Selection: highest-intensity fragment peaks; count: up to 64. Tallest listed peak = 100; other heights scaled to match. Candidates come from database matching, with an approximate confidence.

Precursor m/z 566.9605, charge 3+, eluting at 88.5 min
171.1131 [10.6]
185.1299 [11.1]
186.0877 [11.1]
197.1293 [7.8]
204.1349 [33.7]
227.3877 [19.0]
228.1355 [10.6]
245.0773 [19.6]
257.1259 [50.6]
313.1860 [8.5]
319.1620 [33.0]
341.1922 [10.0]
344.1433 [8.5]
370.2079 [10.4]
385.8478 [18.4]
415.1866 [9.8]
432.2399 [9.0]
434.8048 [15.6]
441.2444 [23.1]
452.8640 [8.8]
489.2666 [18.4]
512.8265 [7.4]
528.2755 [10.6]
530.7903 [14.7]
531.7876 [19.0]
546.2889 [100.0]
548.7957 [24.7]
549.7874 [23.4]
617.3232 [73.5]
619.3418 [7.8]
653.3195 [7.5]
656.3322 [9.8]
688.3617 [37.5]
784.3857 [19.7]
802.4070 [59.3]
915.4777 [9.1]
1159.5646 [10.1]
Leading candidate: GAQLAVDEINAAGGIDGK [confident]
Calculated monoisotopic mass: 1697.8584 Da | Cleavages seen: 13 of 17 | Protein: Branched-chain amino acid ABC transporter, amino acid-binding protein (livJ, A0A0H2ZLW7) | Position in protein: 63-80 | Residues whose order the peaks leave open: G1-Q3, D7-E8, G17-K18
Peaks accounted for: 546.2889 is y(6), 617.3232 is y(7), 802.4070 is y(9), 257.1259 is b(3), 688.3617 is y(8), 204.1349 is y(2), 319.1620 is y(3), 441.2444 is b(5), 784.3857 is b(8), 245.0773 is int DE, 489.2666 is y(5), 185.1299 is int LA, 186.0877 is int NA, 528.2755 is y(6)-H2O, 171.1131 is int AV, 228.1355 is int IN, 370.2079 is b(4), 1159.5646 is y(12), 656.3322 is y(14)-H2O 2+, 915.4777 is y(10), 432.2399 is y(4), 344.1433 is int VDE, 313.1860 is int AQL

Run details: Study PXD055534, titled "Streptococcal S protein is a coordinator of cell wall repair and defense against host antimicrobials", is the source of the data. Sample from Streptococcus pneumoniae D39. Sample details: strain: D39; material: cell lysate; medium: C+Y medium; time: exponential phase (OD600 0.2); extract: GFP-Trap pull-down. Enzyme: trypsin. Analysis was carried out on Orbitrap Exploris 480.